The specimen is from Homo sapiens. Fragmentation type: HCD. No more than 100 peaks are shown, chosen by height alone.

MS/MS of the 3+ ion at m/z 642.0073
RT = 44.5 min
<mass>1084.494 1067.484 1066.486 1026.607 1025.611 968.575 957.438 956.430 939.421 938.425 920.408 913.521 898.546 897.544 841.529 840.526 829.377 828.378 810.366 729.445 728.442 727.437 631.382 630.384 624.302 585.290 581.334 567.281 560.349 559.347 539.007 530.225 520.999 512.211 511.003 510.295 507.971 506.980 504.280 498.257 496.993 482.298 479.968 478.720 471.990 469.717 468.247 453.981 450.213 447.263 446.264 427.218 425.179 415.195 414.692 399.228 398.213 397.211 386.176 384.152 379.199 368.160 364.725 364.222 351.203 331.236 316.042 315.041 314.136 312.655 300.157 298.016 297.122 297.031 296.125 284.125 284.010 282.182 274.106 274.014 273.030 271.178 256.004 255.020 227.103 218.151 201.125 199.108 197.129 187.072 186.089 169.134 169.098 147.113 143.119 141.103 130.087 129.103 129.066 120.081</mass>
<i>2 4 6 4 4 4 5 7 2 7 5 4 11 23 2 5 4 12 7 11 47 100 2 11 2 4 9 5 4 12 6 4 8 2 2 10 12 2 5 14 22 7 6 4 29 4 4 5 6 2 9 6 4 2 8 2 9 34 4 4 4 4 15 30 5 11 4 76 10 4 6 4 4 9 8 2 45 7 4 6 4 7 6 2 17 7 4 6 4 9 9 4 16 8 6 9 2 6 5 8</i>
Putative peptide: PESLASGEGAGAGLPALDLAK
P(correct): 0.99
Formula: C83H138N22O30 | Theoretical neutral mass: 1922.9949 Da | Explained intensity: 62%
Assigned peaks:
  147.113 y1
  218.151 y2
  331.236 y3
  446.264 y4
  559.347 y5
  630.384 y6
  727.437 y7
  364.222 y7^2+
  840.526 y8
  897.544 y9
  968.575 y10
  1025.611 y11
  227.103 b2
  314.136 b3
  427.218 b4
  498.257 b5
  585.290 b6
  828.378 b9
  956.430 b11
  1084.494 b13
  129.103 y1-H2O
  130.087 y1-NH3
  201.125 y2-NH3
  296.125 b3-H2O
  567.281 b6-H2O
  624.302 b7-H2O
  810.366 b9-H2O
  938.425 b11-H2O
  1066.486 b13-H2O
  199.108 a2
  399.228 a4
  129.066 internal GA
  141.103 internal PA-CO
  169.098 internal PA
  186.089 internal GAG
  187.072 internal GE
  274.106 internal SGE
  282.182 internal LPA
  300.157 internal ALD
  397.211 internal PALD
  510.295 internal PALDL
  581.334 internal PALDLA
  364.725 y7^2+ M+1
  398.213 internal PALD M+1
  560.349 y5 M+1
  631.382 y6 M+1
  728.442 y7 M+1
  729.445 y7 M+2
  829.377 b9 M+1
  841.529 y8 M+1
  898.546 y9 M+1
  939.421 b11-H2O M+1
  957.438 b11 M+1
  1026.607 y11 M+1
  1067.484 b13-H2O M+1